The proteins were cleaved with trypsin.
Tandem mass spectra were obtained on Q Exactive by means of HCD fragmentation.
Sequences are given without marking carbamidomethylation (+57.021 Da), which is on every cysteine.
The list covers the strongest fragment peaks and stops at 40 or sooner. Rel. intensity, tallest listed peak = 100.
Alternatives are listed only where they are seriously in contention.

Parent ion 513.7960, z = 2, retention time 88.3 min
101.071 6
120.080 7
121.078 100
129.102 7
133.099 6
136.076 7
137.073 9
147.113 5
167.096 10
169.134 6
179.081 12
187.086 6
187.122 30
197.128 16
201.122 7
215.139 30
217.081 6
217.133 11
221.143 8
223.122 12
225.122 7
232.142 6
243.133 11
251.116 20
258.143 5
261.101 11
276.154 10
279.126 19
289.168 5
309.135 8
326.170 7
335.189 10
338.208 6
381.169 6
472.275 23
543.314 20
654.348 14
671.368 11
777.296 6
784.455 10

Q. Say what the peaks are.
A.
| m/z | ion |
|---|---|
| 147.113 | y1 +K |
| 276.154 | y2 +E |
| 472.275 | y4 +PV |
| 543.314 | y5 +A |
| 671.368 | y6 +Q |
| 784.455 | y7 +I |
| 243.133 | b2 +EL |
| 129.102 | y1-H2O |
| 258.143 | y2-H2O |
| 654.348 | y6-NH3 |
| 225.122 | b2-H2O |
| 338.208 | b3-H2O |
| 215.139 | a2 |
| 326.170 | int PVE |
| 101.071 | Q immonium |

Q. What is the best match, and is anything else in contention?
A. ELIQAPVEK
Confidence: 99%
Close rivals: n/a

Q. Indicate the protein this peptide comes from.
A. Chalcone-flavonone isomerase family protein (LOC112277939, A9T3E4), residues 81 to 89.

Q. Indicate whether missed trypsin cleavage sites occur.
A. No missed cleavages.